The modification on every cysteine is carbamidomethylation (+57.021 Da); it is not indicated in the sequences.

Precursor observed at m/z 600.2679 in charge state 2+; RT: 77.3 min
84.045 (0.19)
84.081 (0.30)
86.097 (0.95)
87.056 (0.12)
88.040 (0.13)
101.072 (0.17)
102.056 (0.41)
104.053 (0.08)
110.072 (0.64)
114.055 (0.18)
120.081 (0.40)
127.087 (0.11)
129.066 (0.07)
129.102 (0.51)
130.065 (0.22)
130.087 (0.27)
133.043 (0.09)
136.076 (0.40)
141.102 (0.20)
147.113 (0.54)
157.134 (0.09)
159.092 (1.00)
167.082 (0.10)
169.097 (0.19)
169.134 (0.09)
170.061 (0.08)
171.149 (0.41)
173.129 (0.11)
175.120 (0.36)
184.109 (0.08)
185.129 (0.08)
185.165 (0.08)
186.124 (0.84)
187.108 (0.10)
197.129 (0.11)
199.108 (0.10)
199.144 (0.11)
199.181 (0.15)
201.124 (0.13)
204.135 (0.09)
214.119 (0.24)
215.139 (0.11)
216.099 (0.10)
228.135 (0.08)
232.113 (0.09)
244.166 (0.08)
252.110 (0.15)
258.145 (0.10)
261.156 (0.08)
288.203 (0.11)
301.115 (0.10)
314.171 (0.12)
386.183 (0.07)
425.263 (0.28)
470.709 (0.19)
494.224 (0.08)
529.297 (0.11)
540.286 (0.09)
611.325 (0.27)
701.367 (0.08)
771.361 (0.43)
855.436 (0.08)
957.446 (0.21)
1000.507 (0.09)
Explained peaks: 84.05 (imm(E-H2O)) | 86.10 (imm(L/I)) | 88.04 (imm(D)) | 102.06 (imm(E)) | 110.07 (imm(H)) | 114.06 (b(1)+) | 133.04 (imm(C(cam))) | 159.09 (imm(W)) | 175.12 (y(1)+) | 288.20 (y(2)+) | 386.18 (y(6)++) | 425.26 (y(3)+) | 470.71 (y(7)-NH3++) | 540.29 (y(4)+) | 611.33 (y(5)+) | 771.36 (y(6)+) | 957.45 (y(7)+)
Putative peptide: [Acetyl]-AEWCADHLR
ID confidence: secure, 99%
Elemental formula: C51H74N16O16S | Theoretical neutral mass: 1198.5189 Da | Mass error: +1.9 ppm | Backbone bonds with an ion: 8 of 8 | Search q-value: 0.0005 | Order taken from the database: none

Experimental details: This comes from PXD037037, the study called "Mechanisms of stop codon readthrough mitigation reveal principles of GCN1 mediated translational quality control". Organisms in this study: Caenorhabditis elegans and Homo sapiens. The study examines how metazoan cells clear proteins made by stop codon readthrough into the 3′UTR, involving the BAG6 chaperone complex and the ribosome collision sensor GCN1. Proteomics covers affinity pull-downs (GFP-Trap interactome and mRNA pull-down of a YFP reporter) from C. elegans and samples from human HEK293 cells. The proteins underwent trypsin digestion. Mass spectrometer Q Exactive HF, fragmentation HCD.